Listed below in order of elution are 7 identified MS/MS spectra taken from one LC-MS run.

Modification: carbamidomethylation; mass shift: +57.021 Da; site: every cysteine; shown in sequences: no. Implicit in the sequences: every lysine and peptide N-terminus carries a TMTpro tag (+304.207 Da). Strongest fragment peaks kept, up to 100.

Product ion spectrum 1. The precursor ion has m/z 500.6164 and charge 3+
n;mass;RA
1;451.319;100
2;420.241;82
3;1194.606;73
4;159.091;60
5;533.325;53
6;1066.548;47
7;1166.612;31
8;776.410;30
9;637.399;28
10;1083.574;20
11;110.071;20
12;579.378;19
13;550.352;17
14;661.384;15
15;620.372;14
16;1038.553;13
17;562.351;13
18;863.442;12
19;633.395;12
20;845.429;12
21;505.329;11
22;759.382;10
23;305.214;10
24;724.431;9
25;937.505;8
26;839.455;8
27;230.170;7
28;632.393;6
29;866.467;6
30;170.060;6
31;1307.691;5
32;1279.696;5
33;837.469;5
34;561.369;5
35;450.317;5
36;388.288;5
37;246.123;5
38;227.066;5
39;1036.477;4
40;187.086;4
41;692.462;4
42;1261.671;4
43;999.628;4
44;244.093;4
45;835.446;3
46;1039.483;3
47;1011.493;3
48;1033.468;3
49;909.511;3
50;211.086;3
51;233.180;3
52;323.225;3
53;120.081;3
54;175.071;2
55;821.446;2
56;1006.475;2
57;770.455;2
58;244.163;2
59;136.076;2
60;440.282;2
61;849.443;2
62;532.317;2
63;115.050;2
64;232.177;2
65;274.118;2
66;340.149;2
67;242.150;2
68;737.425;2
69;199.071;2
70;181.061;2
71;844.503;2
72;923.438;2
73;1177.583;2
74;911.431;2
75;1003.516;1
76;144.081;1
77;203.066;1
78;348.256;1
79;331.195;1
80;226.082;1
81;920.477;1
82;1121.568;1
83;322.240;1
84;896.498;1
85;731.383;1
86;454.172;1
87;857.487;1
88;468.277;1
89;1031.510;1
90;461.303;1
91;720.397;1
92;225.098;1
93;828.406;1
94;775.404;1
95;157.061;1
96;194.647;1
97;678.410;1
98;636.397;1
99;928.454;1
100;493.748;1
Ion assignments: 451.319 -> y1 +K | 637.399 -> y2 +W | 724.431 -> y3 +S | 839.455 -> y4 +D | 420.241 -> b1 +D | 533.325 -> b2 +I | 661.384 -> b3 +Q | 776.410 -> b4 +D | 863.442 -> b5 +S | 620.372 -> y2-NH3 | 821.446 -> y4-H2O | 759.382 -> b4-NH3 | 845.429 -> b5-H2O | 1031.510 -> b6-H2O | 505.329 -> a2 | 835.446 -> a5 | 175.071 -> int. DS-CO | 203.066 -> int. DS | 242.150 -> int. IQ | 244.093 -> int. QD | 246.123 -> int. SW-CO | 274.118 -> int. SW | 159.091 -> W immonium | 305.214 -> intact tag
Rank 1: DIQDSWK
Probability correct: 99%
Precursor error: -0.2 ppm
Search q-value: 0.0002

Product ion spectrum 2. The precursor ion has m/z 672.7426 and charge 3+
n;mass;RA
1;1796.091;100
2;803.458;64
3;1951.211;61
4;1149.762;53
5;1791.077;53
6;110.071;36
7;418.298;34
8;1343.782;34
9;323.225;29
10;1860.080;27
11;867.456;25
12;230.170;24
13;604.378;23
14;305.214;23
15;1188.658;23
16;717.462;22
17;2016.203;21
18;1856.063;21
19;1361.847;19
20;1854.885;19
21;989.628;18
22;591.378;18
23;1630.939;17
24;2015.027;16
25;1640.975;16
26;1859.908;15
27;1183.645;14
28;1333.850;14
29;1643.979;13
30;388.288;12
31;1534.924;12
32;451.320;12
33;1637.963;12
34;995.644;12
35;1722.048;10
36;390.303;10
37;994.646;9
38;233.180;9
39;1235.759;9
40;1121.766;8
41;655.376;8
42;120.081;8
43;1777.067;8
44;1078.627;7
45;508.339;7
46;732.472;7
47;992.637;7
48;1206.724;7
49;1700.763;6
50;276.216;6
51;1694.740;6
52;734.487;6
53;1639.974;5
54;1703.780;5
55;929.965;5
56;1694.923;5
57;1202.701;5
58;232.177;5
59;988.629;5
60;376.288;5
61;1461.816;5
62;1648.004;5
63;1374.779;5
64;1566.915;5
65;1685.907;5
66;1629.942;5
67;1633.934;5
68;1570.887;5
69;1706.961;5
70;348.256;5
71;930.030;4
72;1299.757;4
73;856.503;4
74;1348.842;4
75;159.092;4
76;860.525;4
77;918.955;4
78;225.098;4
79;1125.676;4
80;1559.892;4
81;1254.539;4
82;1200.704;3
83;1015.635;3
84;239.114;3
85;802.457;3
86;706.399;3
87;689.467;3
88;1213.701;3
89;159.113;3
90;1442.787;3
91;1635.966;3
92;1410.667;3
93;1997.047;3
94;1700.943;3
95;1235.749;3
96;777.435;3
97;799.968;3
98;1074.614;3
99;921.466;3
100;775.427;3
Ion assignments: 451.320 -> y1 +K | 508.339 -> y2 +G | 655.376 -> y3 +M(ox) | 867.456 -> y5 +PD | 1299.757 -> y6 +K | 799.968 -> y8²⁺ +WL | 418.298 -> b1 +L | 604.378 -> b2 +W | 717.462 -> b3 +L | 1149.762 -> b4 +K | 1361.847 -> b6 +PD | 591.378 -> y3-CH4SO | 803.458 -> y5-CH4SO | 1235.759 -> y6-CH4SO | 1348.842 -> y7-CH4SO | 1534.924 -> y8-CH4SO | 390.303 -> a1 | 689.467 -> a3 | 1121.766 -> a4 | 1333.850 -> a6 | 2016.203 -> prec | 159.092 -> W immonium | 305.214 -> intact tag
Rank 1: LWLKPDM(ox)GK
Probability correct: 99%
Precursor error: +0.0 ppm
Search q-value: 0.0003
Protein: Rabphilin-3A (Rph3a, P47709)

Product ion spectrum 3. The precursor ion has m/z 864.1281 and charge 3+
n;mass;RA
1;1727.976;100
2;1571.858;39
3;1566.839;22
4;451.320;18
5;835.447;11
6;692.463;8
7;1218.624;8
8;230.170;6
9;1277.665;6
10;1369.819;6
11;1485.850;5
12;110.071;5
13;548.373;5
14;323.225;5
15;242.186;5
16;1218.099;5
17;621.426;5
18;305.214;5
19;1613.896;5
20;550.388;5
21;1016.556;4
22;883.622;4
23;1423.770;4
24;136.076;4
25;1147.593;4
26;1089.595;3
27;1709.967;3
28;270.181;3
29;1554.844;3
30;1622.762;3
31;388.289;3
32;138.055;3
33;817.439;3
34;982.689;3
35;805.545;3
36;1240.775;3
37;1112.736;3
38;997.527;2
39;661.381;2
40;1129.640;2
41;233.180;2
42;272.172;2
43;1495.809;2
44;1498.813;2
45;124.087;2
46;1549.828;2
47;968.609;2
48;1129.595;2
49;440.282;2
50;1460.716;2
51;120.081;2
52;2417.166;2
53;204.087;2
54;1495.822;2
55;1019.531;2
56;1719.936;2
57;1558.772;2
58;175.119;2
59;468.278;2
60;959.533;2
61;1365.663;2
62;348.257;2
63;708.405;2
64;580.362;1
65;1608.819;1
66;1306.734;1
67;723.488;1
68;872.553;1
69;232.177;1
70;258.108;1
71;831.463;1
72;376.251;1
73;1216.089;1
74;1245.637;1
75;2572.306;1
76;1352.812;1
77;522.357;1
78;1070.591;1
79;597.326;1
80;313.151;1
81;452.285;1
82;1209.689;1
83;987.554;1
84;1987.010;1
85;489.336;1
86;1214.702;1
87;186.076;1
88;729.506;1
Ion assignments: 451.320 -> y1 +K | 550.388 -> y2 +V | 621.426 -> y3 +A | 692.463 -> y4 +A | 805.545 -> y5 +I | 968.609 -> y6 +Y | 376.251 -> b1 +A | 489.336 -> b2 +L | 661.381 -> b4 +GD | 835.447 -> b6 +SS | 1019.531 -> b8 +PS | 1147.593 -> b9 +Q | 1218.624 -> b10 +A | 1365.663 -> b11 +M(ox) | 1622.762 -> b13 +QE | 817.439 -> b6-H2O | 1558.772 -> b13-CH4SO | 348.257 -> a1 | 313.151 -> int. PSQ | 136.076 -> Y immonium | 305.214 -> intact tag
Rank 1: ALGDSSPSQAM(ox)QEYIAAVK
Probability correct: 99%
Precursor error: +0.7 ppm
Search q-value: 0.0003
Protein: Acyl-CoA-binding domain-containing protein 6 (Acbd6, Q5RJK8)

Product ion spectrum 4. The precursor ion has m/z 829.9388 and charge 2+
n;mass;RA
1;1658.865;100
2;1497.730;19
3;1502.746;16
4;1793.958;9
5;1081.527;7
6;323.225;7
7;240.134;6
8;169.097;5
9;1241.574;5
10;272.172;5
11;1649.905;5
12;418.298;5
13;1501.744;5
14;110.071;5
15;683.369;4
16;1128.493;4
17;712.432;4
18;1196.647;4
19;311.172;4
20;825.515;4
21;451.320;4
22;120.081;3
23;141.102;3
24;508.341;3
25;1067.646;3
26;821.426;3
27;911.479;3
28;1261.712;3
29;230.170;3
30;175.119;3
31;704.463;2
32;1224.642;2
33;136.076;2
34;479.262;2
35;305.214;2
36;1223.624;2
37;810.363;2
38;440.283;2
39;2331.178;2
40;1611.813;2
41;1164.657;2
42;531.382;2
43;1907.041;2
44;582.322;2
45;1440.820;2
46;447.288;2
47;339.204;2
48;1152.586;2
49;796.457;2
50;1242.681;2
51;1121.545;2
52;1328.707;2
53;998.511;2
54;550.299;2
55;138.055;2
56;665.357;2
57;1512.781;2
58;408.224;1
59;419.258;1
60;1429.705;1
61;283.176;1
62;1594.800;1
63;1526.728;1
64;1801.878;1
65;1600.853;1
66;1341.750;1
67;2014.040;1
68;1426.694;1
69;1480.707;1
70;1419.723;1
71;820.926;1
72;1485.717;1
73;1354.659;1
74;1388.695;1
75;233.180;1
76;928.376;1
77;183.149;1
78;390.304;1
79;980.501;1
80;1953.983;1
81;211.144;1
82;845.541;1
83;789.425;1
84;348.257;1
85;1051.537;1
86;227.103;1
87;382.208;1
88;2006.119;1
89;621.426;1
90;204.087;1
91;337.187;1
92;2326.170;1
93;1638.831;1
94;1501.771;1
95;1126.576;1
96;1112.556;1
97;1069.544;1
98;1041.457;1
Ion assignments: 175.119 -> y1 +R | 928.376 -> y7 | 1041.457 -> y8 +L | 1128.493 -> y9 +S | 1241.574 -> y10 +I | 418.298 -> b1 +L | 531.382 -> b2 +I | 845.541 -> b5 +SLN | 390.304 -> a1 | 820.926 -> prec-H2O²⁺ | 821.426 -> prec-NH3²⁺ | 1658.865 -> prec | 120.081 -> F immonium | 305.214 -> intact tag
Rank 1: LISLNMNFCSR
Probability correct: 90%
Precursor error: +1.6 ppm
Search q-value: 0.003
Protein: Sphingomyelin phosphodiesterase (Smpd1, Q5XIA6)
Probable second peptide in the scan: AAPPALLEPLQPPADVSQDPR, charge 3, m/z 829.46; its peaks: 272.172 -> y2 | 447.288 -> b2 | 712.432 -> b5 | 825.515 -> b6 | 1067.646 -> b8 | 1081.527 -> y10 | 1419.723 -> y13

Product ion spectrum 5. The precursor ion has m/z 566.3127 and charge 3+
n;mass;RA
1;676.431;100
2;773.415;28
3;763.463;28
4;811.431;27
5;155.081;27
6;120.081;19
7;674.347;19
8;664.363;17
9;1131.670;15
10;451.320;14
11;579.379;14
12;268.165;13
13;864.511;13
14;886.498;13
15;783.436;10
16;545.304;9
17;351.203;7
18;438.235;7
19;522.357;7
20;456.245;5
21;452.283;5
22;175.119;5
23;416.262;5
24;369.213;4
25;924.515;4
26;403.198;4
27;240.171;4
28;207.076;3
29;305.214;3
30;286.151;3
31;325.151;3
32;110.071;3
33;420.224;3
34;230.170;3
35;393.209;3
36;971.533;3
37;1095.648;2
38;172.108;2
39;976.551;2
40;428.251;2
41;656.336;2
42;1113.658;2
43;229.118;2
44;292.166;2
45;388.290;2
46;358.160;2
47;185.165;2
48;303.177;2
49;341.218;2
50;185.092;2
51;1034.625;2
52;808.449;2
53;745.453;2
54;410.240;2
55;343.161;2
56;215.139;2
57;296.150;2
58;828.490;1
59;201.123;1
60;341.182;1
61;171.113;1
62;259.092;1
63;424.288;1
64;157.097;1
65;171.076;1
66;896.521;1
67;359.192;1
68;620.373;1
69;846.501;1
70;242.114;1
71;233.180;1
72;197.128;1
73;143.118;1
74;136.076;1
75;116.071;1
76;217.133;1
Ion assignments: 175.119 -> y1 +R | 303.177 -> y2 +Q | 416.262 -> y3 +I | 545.304 -> y4 +E | 674.347 -> y5 +E | 773.415 -> y6 +V | 886.498 -> y7 +I | 452.283 -> b1 +F | 664.363 -> b3 +DP | 811.431 -> b4 +F | 924.515 -> b5 +I | 286.151 -> y2-NH3 | 656.336 -> y5-H2O | 424.288 -> a1 | 783.436 -> a4 | 896.521 -> a5 | 358.160 -> int. VEE | 120.081 -> F immonium | 305.214 -> intact tag
Rank 1: FDPFIVEEIQR
Probability correct: 99%
Precursor error: +0.4 ppm
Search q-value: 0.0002

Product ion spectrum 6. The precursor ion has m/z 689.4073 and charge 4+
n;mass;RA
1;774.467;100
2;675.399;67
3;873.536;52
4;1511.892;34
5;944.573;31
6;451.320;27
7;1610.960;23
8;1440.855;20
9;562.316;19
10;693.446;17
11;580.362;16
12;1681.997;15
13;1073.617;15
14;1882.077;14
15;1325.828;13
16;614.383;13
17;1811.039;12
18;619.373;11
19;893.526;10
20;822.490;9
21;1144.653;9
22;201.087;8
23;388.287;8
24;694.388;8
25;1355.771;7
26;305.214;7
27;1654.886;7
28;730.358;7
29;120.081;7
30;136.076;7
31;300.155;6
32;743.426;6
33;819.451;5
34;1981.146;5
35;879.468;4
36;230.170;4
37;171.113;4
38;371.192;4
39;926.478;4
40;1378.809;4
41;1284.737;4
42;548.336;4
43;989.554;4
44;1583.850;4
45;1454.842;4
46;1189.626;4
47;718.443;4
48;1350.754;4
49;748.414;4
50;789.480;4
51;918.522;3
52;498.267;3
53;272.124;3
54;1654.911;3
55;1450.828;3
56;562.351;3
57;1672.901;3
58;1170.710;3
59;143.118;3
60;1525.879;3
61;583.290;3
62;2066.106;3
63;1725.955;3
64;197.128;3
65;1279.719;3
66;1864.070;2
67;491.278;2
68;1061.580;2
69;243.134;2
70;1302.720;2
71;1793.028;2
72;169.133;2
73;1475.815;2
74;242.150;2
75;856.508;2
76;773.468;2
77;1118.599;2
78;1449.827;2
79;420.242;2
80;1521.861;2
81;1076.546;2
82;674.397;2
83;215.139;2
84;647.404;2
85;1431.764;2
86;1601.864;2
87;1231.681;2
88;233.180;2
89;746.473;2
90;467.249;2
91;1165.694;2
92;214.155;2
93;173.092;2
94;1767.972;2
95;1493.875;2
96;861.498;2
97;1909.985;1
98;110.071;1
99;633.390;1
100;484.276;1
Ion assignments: 451.320 -> y1 +K | 580.362 -> y2 +E | 693.446 -> y3 +L | 822.490 -> y4 +E | 893.526 -> y5 +A | 1325.828 -> y6 +K | 1440.855 -> y7 +D | 1511.892 -> y8 +A | 1610.960 -> y9 +V | 1681.997 -> y10 +A | 1811.039 -> y11 +E | 1882.077 -> y12 +A | 1981.146 -> y13 +V | 420.242 -> b1 +D | 491.278 -> b2 +A | 562.316 -> b3 +A | 675.399 -> b4 +L | 774.467 -> b5 +V | 873.536 -> b6 +V | 944.573 -> b7 +A | 1073.617 -> b8 +E | 1144.653 -> b9 +A | 562.351 -> y2-H2O | 1493.875 -> y8-H2O | 1793.028 -> y11-H2O | 1864.070 -> y12-H2O | 647.404 -> a4 | 746.473 -> a5 | 143.118 -> int. VA-CO | 171.113 -> int. VA | 173.092 -> int. AE-CO | 201.087 -> int. AE | 215.139 -> int. EL-CO | 242.150 -> int. AVA | 243.134 -> int. EL | 272.124 -> int. AEA | 300.155 -> int. VAE | 371.192 -> int. VAEA | 548.336 -> int. DK | 619.373 -> int. ADK | 633.390 -> int. KAE | 718.443 -> int. VADK | 748.414 -> int. DKAE | 305.214 -> intact tag
Rank 1: DAALVVAEAVADKAELEK
Probability correct: 99%
Precursor error: +0.2 ppm
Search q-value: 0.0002
Protein: Ran GTPase-activating protein 1 (Rangap1, A0A0G2K5R3)

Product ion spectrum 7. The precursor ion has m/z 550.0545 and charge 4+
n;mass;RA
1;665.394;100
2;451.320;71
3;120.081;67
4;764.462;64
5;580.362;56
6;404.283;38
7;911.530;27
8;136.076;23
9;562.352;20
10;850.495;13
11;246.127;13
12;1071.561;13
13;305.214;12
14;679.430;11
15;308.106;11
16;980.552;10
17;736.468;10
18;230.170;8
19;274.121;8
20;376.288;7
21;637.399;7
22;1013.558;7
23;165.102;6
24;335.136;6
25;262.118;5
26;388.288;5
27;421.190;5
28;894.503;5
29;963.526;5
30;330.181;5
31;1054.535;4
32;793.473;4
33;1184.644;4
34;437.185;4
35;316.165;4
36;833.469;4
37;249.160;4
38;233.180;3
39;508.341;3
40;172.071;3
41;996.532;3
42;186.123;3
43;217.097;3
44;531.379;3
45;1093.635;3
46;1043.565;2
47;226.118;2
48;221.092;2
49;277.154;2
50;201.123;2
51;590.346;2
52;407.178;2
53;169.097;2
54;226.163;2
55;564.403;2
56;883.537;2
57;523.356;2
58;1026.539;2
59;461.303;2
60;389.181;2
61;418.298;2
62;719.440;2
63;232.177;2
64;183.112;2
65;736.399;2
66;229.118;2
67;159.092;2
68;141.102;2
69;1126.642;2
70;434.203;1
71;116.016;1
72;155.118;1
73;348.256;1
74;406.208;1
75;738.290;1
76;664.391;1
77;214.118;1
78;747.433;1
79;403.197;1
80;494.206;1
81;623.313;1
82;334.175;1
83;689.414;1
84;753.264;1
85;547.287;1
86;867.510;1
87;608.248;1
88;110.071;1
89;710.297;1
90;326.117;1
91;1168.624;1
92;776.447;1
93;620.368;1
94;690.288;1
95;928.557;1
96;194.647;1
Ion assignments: 451.320 -> y1 +K | 226.163 -> y1²⁺ | 580.362 -> y2 +E | 679.430 -> y3 +V | 793.473 -> y4 +N | 850.495 -> y5 +G | 1013.558 -> y6 +Y | 1126.642 -> y7 +L | 404.283 -> b1 +V | 665.394 -> b3 +FN | 764.462 -> b4 +V | 911.530 -> b5 +F | 1071.561 -> b6 +C | 1184.644 -> b7 +L | 562.352 -> y2-H2O | 776.447 -> y4-NH3 | 833.469 -> y5-NH3 | 996.532 -> y6-NH3 | 747.433 -> b4-NH3 | 894.503 -> b5-NH3 | 1054.535 -> b6-NH3 | 376.288 -> a1 | 523.356 -> a2 | 637.399 -> a3 | 736.468 -> a4 | 883.537 -> a5 | 1043.565 -> a6 | 172.071 -> int. GN | 186.123 -> int. NV-CO | 201.123 -> int. VE-CO | 214.118 -> int. NV | 221.092 -> int. YG | 229.118 -> int. VE | 246.127 -> int. CL-CO | 249.160 -> int. LY-CO | 262.118 -> int. FN | 274.121 -> int. CL | 277.154 -> int. LY | 308.106 -> int. FC | 334.175 -> int. LYG | 335.136 -> int. YGN | 421.190 -> int. FCL | 434.203 -> int. YGNV | 437.185 -> int. CLY | 494.206 -> int. CLYG | 120.081 -> F immonium | 136.076 -> Y immonium | 305.214 -> intact tag
Rank 1: VFNVFCLYGNVEK
Probability correct: 99%
Precursor error: -0.4 ppm
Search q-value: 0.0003
Protein: Heterogeneous nuclear ribonucleoprotein L (Hnrnpl, F1LQ48)

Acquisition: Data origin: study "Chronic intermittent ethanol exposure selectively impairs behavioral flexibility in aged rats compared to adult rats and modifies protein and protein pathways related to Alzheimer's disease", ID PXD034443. Sample origin: Rattus norvegicus. Conditions of this sample: material: hippocampus; time: young adult (8 weeks old at start); tmt mix: ethanol gavage and water gavage rats; fraction: 24. The proteins underwent trypsin digestion. What were the spectra measured on? Q Exactive HF.